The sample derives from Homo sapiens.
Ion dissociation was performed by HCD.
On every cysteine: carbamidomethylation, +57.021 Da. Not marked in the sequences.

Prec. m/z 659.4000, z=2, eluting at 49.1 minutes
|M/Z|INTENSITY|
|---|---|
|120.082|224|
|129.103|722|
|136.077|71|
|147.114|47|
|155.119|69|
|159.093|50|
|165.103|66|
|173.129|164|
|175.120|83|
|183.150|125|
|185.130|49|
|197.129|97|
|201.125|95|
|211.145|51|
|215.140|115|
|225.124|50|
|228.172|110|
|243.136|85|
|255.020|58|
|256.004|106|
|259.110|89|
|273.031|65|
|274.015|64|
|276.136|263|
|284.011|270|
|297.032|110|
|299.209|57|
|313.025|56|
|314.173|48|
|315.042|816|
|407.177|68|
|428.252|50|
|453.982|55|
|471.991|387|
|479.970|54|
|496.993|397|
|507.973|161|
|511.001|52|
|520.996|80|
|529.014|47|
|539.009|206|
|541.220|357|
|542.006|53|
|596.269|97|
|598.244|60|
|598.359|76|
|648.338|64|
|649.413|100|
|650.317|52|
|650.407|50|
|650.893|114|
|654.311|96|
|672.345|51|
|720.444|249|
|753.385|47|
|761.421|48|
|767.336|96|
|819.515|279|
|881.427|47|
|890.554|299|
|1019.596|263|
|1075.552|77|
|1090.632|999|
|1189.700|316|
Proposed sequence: KVAEAVATFLIR
Confidence: 0.99
Other contenders: none close
Modified residues: none; Calculated monoisotopic mass: 1316.7816 Da; Matched intensity: 34%; Protein match: Protein phosphatase methylesterase 1 (PPME1, Q9Y570); Protein positions: 358-369; Measured neutral mass: 1316.785 Da
Ion assignments:
ion	m/z
y10	1090.632
y11	1189.700
y8	890.554
y7	819.515
y9	1019.596
y6	720.444
imm F	120.082
p-NH3++	650.893
b2	228.172
y5	649.413
y1	175.120
b6	598.359
b3	299.209
b2-NH3	211.145
b4	428.252